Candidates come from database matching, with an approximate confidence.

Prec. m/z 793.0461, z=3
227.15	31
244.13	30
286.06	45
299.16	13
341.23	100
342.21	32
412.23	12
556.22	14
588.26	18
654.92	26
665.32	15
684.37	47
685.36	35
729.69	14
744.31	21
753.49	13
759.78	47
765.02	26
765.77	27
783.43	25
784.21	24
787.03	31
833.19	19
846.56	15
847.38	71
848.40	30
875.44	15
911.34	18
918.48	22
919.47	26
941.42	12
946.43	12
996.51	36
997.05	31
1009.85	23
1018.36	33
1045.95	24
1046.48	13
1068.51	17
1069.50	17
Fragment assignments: 341.23 -> y3, 847.38 -> y9, 684.37 -> y8, 286.06 -> b3, 227.15 -> y2-NH3, 787.03 -> p-H2O^3+, 997.05 -> y19^2+, 848.40 -> y9 M+1, 244.13 -> y2, 765.77 -> b14^2+, 918.48 -> y10, 911.34 -> b17^2+, 665.32 -> y19^3+, 556.22 -> y6, 1046.48 -> y20^2+
Top hit: VGEVCHITCKPEYAYGAAGSPPK
Est. probability: 90%
Modifications: none | Elemental formula: C105H161N27O32S2 | Calculated mass: 2376.1242 Da | Precursor mass error: -3.3 ppm | Backbone bonds with an ion: 8 of 22 | Species: Mus musculus

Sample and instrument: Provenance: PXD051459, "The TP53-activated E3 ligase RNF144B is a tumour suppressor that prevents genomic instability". The sample is from Mus musculus. Conditions of this sample: material: oncogene-expressing (E1A, HRas G12V) mouse embryonic fibroblasts; genotype: control shRNA (Renilla); medium: DMEM with 10% FBS. Enzymatic digestion was performed using trypsin. Mass spectrometer Orbitrap Eclipse, fragmentation HCD. Fragment m/z values are accurate only to about 0.5.